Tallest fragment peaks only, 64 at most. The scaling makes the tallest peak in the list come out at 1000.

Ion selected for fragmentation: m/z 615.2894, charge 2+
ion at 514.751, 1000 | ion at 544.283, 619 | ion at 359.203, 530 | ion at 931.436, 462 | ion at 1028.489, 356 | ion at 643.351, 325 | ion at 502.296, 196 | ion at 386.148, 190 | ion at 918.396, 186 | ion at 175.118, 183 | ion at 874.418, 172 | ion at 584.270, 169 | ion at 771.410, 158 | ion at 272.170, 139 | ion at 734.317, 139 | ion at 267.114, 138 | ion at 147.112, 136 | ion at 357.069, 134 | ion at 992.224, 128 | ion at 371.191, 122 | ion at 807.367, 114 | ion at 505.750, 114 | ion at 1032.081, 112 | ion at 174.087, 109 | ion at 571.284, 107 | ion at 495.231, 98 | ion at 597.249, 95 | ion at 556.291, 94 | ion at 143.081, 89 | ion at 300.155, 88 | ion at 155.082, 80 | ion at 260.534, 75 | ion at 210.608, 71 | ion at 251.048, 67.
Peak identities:
  175.118 y1 +R
  272.170 y2 +P
  544.283 y5 +ASN
  643.351 y6 +V
  771.410 y7 +Q
  874.418 y8 +C
  931.436 y9 +G
  1028.489 y10 +P
  514.751 y10 2+
  505.750 y10-H2O 2+
  174.087 a2
  155.082 internal-PG
  386.148 internal-PGCQ
Ranked matches: {"NSPGCQVASNPR": "confident, 99%"}
Mods: none; Error: +1.9 ppm; Bonds covered: 8 of 11; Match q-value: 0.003

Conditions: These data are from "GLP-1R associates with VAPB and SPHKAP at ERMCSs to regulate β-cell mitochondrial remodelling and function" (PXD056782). The specimen is from Rattus norvegicus. Conditions of this sample: material: beta cell line (insulinoma cells); extract: anti-FLAG co-immunoprecipitate, on-bead tryptic digest. Protease: trypsin. Fragmentation: HCD; instrument: Q Exactive.